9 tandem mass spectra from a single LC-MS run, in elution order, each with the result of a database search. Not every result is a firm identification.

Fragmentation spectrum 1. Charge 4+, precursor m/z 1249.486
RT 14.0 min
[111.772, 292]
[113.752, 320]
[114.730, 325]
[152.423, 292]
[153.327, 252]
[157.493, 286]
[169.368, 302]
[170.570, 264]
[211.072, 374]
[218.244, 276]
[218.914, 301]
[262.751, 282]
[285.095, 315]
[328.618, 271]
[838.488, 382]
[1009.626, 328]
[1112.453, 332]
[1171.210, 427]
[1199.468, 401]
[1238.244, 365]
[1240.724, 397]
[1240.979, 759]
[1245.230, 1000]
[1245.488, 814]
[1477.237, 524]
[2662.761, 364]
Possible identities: no reliable match

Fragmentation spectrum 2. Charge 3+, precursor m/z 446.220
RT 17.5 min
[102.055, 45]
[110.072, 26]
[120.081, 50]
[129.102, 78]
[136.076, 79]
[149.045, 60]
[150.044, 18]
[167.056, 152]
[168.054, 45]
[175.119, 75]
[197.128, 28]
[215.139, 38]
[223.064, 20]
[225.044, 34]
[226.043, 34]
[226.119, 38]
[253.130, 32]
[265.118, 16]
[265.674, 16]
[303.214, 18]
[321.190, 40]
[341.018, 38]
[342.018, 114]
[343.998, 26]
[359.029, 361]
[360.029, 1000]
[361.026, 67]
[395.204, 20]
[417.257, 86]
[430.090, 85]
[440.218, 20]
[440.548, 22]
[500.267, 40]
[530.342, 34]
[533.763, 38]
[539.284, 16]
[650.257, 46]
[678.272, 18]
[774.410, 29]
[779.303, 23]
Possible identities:
  KHHC(cam)DLEELR (about even)
Identified fragments: 175.12 y1; 774.41 y6; 678.27 b5; 321.19 y5-18^2; 440.22 precursor-18^3; 440.55 precursor-17^3; 102.06 imm E; 110.07 imm H

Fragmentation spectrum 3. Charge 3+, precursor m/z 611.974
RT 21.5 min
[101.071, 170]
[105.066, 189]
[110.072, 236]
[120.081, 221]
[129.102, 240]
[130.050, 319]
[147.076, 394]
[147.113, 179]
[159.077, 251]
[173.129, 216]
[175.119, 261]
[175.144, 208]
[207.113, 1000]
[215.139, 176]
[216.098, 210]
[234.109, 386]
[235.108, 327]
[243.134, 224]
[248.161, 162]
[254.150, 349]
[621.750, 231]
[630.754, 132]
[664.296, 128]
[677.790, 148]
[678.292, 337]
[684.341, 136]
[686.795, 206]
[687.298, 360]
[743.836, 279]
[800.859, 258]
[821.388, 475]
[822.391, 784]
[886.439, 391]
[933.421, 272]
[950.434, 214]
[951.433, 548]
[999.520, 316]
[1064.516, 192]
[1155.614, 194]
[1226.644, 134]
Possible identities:
  SFTGSQAGVITTGTHGNAK (highly likely)
Calculated mass: 1832.9017 Da
Protein: Aspartokinase (ask, P9WPX3)
Protein's organism: Mycobacterium tuberculosis
Identified fragments: 147.11 y1; 684.34 y7; 886.44 y9; 999.52 y10; 1155.61 y12; 1226.64 y13; 235.11 b2; 129.10 y1-18; 207.11 a2; 101.07 imm Q; 110.07 imm H; 120.08 imm F

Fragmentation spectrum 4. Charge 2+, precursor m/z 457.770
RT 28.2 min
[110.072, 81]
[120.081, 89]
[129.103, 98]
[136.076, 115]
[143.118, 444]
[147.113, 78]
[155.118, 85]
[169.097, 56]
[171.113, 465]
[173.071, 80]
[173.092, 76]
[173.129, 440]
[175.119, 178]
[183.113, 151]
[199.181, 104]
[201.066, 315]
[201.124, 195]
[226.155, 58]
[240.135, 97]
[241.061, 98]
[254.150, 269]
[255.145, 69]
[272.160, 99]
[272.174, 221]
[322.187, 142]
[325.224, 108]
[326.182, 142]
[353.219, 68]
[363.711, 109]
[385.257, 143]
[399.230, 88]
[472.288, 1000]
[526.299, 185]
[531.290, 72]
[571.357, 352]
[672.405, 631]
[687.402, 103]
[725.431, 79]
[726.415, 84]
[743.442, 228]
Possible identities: not identified

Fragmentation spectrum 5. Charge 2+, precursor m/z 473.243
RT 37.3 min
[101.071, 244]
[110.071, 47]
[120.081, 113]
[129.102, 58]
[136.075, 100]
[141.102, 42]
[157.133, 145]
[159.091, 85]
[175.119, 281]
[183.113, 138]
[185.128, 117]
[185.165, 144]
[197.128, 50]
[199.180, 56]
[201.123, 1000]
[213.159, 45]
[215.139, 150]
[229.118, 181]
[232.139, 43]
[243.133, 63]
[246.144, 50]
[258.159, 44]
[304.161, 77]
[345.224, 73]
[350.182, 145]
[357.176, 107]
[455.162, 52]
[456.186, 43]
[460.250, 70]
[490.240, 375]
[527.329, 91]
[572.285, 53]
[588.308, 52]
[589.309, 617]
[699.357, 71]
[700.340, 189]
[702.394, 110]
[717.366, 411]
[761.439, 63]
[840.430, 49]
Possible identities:
  DLQVWER (highly likely)
Calculated mass: 944.4716 Da
Protein: Ribonucleoside-diphosphate reductase subunit beta nrdF1 (nrdF1, P9WH73)
Protein's organism: Mycobacterium tuberculosis
Identified fragments: 175.12 y1; 304.16 y2; 490.24 y3; 589.31 y4; 717.37 y5; 229.12 b2; 357.18 b3; 572.29 y4-17; 699.36 y5-18; 700.34 y5-17; 350.18 y5-18^2; 201.12 a2; 101.07 imm Q; 159.09 imm W

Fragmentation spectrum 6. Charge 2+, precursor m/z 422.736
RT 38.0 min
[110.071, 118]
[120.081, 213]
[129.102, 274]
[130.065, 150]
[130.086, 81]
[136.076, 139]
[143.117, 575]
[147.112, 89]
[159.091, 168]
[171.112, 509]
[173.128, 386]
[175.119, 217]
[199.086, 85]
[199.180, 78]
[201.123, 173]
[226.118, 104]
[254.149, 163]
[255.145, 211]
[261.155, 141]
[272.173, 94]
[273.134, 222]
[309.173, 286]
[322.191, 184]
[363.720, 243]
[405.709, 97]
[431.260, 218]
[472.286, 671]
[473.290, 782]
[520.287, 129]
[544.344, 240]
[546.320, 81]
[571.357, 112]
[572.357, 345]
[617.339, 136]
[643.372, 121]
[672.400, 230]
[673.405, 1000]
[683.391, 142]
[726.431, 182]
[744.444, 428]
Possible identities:
  NWLGLNK (highly likely)
Calculated mass: 843.4603 Da
Protein: Malate synthase G (glcB, P9WK17)
Protein's organism: Mycobacterium tuberculosis
Identified fragments: 147.11 y1; 261.16 y2; 431.26 y4; 544.34 y5; 129.10 y1-18; 130.09 y1-17; 273.13 a2; 159.09 imm W

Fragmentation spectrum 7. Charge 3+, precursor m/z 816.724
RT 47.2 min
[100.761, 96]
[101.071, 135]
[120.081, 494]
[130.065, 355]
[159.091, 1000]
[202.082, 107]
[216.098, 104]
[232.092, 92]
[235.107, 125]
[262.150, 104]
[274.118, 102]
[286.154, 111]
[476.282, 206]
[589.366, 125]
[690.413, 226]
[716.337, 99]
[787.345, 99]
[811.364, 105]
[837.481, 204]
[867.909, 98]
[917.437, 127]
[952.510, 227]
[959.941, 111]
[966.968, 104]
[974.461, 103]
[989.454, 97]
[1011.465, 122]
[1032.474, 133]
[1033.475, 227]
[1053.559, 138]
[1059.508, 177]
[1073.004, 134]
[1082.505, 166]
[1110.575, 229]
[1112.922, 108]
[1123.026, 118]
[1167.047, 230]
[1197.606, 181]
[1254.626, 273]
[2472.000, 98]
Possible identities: unknown

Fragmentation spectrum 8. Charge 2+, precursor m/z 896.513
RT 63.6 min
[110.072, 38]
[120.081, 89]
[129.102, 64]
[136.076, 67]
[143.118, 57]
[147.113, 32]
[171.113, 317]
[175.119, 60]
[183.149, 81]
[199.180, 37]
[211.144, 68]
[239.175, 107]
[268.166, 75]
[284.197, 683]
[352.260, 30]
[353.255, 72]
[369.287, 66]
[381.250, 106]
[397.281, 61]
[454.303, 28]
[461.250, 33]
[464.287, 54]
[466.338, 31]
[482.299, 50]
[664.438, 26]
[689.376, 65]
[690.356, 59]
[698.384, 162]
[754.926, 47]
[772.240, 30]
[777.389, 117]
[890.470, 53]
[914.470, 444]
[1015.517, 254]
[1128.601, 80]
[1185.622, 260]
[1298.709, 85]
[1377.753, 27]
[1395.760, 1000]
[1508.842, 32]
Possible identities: no reliable match

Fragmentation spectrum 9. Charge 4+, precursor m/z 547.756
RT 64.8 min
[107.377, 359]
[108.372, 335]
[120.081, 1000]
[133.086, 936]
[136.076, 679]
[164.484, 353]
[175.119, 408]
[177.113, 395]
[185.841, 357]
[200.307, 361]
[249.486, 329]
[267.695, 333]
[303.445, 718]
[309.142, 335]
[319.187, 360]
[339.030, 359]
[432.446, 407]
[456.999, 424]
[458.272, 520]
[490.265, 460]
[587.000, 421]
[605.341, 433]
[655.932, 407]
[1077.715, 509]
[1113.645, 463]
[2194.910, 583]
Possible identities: no confident match

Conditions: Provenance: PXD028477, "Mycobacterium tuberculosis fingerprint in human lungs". Species listed for the study: Homo sapiens and Mycobacterium tuberculosis H37Rv. The sample: material: exhaled breath condensate; extract: total protein, trypsin digest. The proteins underwent trypsin digestion. The instrument used was Q Exactive HF-X.